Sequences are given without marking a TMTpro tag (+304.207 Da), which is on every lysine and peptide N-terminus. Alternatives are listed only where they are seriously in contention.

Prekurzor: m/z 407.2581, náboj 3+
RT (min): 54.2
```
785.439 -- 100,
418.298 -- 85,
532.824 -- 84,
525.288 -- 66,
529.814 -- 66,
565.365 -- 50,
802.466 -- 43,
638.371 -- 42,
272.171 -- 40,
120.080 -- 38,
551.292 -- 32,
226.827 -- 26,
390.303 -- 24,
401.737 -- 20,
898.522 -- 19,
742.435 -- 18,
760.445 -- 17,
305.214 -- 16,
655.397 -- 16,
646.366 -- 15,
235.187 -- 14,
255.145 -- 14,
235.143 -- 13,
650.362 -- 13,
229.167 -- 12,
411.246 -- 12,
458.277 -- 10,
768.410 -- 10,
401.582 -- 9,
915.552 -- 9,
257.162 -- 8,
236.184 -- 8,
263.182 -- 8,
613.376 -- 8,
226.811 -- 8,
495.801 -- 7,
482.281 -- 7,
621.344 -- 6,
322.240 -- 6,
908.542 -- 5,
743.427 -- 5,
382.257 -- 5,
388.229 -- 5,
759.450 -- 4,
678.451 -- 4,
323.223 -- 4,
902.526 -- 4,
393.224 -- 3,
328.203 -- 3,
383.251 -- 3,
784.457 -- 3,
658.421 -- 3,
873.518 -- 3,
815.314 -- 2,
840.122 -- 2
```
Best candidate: IFLNRPR
Confidence: probable
Calculated mass: 1218.7522 Da
Backbone bonds with an ion: 4 of 6
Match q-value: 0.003
Organism: Bdellovibrio bacteriovorus
Order not fixed by the main ion series: N4-R5, P6-R7
Assignments:
y2 272.17
y5 655.40
y5^2 328.20
y6 802.47
y6^2 401.74
b1 418.30
b2 565.37
b3 678.45
y2-17 255.15
y3-17 411.25
y4-17 525.29
y5-17 638.37
y6-17 785.44
y6-17^2 393.22
a1 390.30
precursor-17^3 401.58
immonium F 120.08
whole tag 305.21

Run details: The sample was taken from Bdellovibrio bacteriovorus HD100. Sample details: strain: HD100 and K-12 MG1655; material: cell pellet; genotype: wild type; medium: Ca/HEPES buffer. Peptides were produced with trypsin as the protease. Tandem mass spectra were obtained on Orbitrap Fusion Lumos.